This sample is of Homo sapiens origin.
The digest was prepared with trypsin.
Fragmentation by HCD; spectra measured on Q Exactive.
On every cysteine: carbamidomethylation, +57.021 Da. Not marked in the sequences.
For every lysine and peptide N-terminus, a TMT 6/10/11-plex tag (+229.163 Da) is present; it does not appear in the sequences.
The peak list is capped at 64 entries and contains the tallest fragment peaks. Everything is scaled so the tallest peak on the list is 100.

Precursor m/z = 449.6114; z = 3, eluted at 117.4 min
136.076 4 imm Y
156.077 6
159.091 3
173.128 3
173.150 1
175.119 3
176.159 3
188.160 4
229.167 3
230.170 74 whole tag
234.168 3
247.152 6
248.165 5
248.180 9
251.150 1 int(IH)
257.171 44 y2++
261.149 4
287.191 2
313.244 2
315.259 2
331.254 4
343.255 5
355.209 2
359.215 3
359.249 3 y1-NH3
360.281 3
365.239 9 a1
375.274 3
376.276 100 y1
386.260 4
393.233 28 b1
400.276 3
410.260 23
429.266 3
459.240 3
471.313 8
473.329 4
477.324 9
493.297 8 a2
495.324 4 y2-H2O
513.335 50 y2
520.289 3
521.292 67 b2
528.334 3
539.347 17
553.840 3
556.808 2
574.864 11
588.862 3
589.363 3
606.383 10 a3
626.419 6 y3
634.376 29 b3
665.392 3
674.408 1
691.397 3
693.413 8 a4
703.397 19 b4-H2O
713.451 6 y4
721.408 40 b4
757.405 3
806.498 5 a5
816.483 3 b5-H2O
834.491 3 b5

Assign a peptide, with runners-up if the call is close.
YQLSIHK
Est. probability: 0.99
Not ruled out: none close